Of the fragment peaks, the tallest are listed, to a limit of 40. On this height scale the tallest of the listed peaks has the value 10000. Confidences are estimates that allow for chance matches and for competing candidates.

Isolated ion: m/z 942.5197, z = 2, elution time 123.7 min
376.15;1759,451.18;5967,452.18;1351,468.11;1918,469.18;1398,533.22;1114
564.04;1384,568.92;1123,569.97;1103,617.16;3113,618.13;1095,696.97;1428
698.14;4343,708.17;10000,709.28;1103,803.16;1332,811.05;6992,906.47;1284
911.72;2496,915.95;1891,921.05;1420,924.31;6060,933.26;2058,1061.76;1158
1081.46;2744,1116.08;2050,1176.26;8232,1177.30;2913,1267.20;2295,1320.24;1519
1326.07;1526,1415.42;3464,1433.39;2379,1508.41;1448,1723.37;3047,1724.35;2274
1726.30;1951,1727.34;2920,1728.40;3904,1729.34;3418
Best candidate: [+304.2071]-ALQWEEDGSIK[+304.2071], 99%
Mods: a TMTpro tag on the N-terminus and a TMTpro tag on K11; Chemical formula: C72[13C]14H136N16[15N]4O26; Monoisotopic mass: 1883.0286 Da; Error: -2.0 ppm; Cleavages seen: 7 of 10; Order taken from the database: E5-D7, G8-S9
Identified fragments: 708.17 is y4 | 1176.26 is b7 | 451.18 is y1 | 698.14 is y9²⁺ | 1415.42 is b10-H2O | 617.16 is b3 | 1177.30 is b7 M+1 | 1081.46 is y7 | 1433.39 is b10 | 1267.20 is y8 | 933.26 is prec-H2O²⁺ | 376.15 is b1 | 1320.24 is b9 | 1508.41 is y10 | 564.04 is y2 | 452.18 is y1 M+1 | 803.16 is b4 | 709.28 is y4 M+1 | 618.13 is b3 M+1

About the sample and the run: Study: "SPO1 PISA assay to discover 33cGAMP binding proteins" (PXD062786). The sample under study is from Bacillus phage SPO1. Sample details: material: phage-infected cell lysate; extract: soluble protein after heat treatment (PISA); multiplexed conditions: buffer control, 3′3′-cGAMP 200 µM, 3′3′-cGG 200 µM; heat gradient 48–58 °C. Proteins were digested with trypsin. Instrument used: Orbitrap Eclipse. Fragmentation used: CID. Fragment masses are of low resolution, good to about 0.5 m/z.